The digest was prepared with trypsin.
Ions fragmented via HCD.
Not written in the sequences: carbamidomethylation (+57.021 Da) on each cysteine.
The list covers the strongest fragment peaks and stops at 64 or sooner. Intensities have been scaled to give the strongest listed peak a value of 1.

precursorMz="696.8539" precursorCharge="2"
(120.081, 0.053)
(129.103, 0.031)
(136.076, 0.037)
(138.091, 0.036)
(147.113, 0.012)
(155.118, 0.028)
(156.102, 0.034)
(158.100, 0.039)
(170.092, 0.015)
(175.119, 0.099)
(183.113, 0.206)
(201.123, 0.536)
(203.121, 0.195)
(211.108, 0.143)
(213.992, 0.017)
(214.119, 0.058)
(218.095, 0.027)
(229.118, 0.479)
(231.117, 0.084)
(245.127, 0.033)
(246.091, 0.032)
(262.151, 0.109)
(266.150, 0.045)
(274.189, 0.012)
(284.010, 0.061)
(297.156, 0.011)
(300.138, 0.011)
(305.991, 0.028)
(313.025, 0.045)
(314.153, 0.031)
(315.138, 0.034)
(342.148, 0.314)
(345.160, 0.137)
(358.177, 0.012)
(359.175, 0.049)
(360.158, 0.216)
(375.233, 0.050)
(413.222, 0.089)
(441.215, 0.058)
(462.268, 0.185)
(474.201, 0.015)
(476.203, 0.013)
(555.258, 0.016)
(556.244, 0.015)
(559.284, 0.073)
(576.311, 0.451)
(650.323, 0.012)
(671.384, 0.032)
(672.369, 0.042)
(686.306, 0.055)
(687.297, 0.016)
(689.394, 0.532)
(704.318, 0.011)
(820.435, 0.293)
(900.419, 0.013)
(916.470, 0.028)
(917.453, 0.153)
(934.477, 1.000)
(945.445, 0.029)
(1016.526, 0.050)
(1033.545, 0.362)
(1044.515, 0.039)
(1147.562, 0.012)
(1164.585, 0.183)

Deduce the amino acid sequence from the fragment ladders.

The uncharged mass of the precursor at m/z 696.8539 (2+) is 1391.693 Da.

y ladder from the C-terminus, baseline water + proton = 19.018:
y1 175.119: +156.101 = R
y2 262.151: +87.032 = S
y3 375.233: +113.082 = L/I
y4 462.268: +87.035 = S
y5 576.311: +114.043 = N
y6 689.394: +113.083 = L/I
y7 820.435: +131.041 = M
y8 934.477: +114.042 = N
y9 1033.545: +99.068 = V
y10 1164.585: +131.040 = M
End of the y ladder to MH+: 228.12 = maybe D + L/I, or E + V; order not shown

The b series is read from the N-terminus and starts from a proton (1.007):
b2 229.118: +228.111 = maybe D + L/I, or E + V, or M + P; order not shown
b3 360.158: +131.040 = M

The steps fix [228.111]MVNMLNSLSR, where a mass stands for residues that they leave open. Any L could be I.

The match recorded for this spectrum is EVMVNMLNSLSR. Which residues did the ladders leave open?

228.111: EV, 228.111 by calculation
The whole peptide comes to 1391.690 Da, against 1391.693 measured.

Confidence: 99%
Fragment matches: 175.119 = y1, 201.123 = a2, 203.121 = internal VM-CO, 211.108 = b2-H2O, 214.119 = internal VN, 218.095 = internal NM-CO, 229.118 = b2, 231.117 = internal VM, 245.127 = y2-NH3, 246.091 = internal NM, 262.151 = y2, 342.148 = b3-H2O, 345.160 = internal MVN, 359.175 = internal NML, 360.158 = b3, 375.233 = y3, 441.215 = b4-H2O, 462.268 = y4, 476.203 = internal MVNM, 555.258 = b5-H2O, 556.244 = b5-NH3, 559.284 = y5-NH3, 576.311 = y5, 671.384 = y6-H2O, 672.369 = y6-NH3, 686.306 = b6-H2O, 689.394 = y6, 820.435 = y7, 916.470 = y8-H2O, 917.453 = y8-NH3, 934.477 = y8, 1016.526 = y9-NH3, 1033.545 = y9, 1147.562 = y10-NH3, 1164.585 = y10